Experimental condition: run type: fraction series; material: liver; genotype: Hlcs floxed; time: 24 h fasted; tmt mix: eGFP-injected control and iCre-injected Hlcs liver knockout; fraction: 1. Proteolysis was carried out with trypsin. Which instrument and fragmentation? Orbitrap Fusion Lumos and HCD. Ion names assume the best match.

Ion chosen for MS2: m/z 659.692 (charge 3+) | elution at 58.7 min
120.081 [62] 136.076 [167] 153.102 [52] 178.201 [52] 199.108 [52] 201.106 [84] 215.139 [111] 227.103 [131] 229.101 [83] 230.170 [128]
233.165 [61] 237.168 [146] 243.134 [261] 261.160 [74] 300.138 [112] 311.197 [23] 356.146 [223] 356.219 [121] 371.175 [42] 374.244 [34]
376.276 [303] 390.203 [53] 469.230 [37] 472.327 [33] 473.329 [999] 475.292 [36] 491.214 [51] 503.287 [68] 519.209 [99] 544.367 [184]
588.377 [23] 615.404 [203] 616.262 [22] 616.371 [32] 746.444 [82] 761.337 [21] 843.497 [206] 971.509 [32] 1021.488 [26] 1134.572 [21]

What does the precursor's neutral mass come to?
That works out to 1976.054 Da: (m/z − 1.00728) × 3.

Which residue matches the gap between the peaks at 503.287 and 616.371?
Gap: 113.084 | Match: leucine or isoleucine (L/I) | Residue mass: 113.084

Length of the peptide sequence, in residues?
15 residues in total.

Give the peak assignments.
376.276 = y1 +K(+229.16), 473.329 = y2 +P, 237.168 = y2(2+), 544.367 = y3 +A, 615.404 = y4 +A, 746.444 = y5 +M, 843.497 = y6 +P, 243.134 = b2 +LE, 356.219 = b3 +L, 503.287 = b4 +F, 616.371 = b5 +L, 971.509 = b8 +PEE, 1134.572 = b9 +Y, 215.139 = a2, 475.292 = a4, 588.377 = a5, 199.108 = internal PE-28, 201.106 = internal PM-28, 227.103 = internal PE, 229.101 = internal PM, 233.165 = internal LF-28, 261.160 = internal LF, 300.138 = internal PMA, 356.146 = internal PEE, 371.175 = internal PMAA, 374.244 = internal LFL, 390.203 = internal ELF, 469.230 = internal LPEE, 519.209 = internal PEEY, 616.262 = internal PEEYP, 120.081 = imm. F, 136.076 = imm. Y, 230.170 = cleaved tag

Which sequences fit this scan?
#1 LELFLPEEYPMAAPK(+229.16) (confidence 99%)

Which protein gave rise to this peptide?
Ubiquitin-conjugating enzyme E2 N (Ube2n, P61089), residues 54 to 68.

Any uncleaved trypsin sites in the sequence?
It has none.